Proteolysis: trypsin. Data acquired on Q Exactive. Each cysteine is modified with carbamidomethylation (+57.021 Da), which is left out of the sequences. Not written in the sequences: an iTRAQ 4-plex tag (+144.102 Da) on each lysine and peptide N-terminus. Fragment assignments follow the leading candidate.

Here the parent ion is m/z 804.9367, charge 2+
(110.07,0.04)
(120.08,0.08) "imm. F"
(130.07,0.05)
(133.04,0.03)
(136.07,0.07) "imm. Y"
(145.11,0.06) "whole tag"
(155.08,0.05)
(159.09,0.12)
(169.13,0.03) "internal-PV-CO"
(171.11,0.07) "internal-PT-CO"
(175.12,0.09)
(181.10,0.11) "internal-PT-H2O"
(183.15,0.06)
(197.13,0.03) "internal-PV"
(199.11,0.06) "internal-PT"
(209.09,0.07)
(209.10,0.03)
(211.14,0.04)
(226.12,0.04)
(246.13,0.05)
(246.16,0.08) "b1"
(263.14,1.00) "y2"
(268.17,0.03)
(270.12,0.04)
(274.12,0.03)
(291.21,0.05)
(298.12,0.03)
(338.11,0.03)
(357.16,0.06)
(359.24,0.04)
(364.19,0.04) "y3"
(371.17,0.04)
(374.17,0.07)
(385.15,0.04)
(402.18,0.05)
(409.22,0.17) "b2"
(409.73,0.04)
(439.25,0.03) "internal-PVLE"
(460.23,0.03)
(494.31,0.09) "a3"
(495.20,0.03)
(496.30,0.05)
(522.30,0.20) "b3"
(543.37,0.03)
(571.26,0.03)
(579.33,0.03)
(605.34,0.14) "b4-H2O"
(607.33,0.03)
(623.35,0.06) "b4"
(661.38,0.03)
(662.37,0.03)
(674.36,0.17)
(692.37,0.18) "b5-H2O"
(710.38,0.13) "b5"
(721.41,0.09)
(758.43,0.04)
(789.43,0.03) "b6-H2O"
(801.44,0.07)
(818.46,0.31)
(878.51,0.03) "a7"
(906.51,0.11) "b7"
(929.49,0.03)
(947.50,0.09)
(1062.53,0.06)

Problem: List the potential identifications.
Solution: TYLTSPVLEPTPF
Conf.: 99%

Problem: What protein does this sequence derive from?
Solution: Beta-galactosidase-1-like protein (Glb1l, Q8VC60), residues 414 to 426.

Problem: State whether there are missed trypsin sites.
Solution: There are none.